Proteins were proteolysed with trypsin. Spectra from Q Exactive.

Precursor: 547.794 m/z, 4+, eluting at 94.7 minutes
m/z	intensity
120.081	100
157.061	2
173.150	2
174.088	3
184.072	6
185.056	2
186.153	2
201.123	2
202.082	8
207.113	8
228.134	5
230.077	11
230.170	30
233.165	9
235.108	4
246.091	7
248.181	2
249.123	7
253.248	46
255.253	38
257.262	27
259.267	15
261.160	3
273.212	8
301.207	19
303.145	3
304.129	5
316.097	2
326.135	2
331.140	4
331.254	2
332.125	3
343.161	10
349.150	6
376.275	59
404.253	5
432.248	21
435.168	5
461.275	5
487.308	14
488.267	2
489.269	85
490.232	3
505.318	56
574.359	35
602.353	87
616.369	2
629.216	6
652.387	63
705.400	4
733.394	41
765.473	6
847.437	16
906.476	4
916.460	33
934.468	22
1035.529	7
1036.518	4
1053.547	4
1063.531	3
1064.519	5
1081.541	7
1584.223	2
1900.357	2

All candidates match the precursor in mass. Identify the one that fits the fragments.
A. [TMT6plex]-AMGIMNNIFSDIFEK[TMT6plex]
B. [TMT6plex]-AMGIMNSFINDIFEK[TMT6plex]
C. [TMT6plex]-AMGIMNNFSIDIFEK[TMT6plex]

B, which is [TMT6plex]-AMGIMNSFINDIFEK[TMT6plex]. Count the b and y ions that match: 10 for A, 12 for B and 10 for C.

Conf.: confident
Ion assignments:
120.081 immonium F
602.353 b4+
489.269 b3+
652.387 y3+
376.275 y1+
505.318 y2+
733.394 b5+
574.359 a4+
916.460 b7-H2O+
230.170 intact tag
934.468 b7+
432.248 b2+
301.207 b1+
847.437 b6+
487.308 y2-H2O+
230.077 ND internal
343.161 IND internal
233.165 FI-CO internal
273.212 a1+
202.082 NS internal
207.113 SF-CO internal
1081.541 b8+
246.091 MN internal
184.072 NS-H2O internal
349.150 NSF internal
765.473 y4+
404.253 a2+
1064.519 b8-NH3+
461.275 a3+
228.134 IN internal
235.108 SF internal
1053.547 a8+
705.400 a5+
331.140 NSF-H2O internal
906.476 a7+
261.160 FI internal
1063.531 b8-H2O+
490.232 FIND internal
174.088 NS-CO internal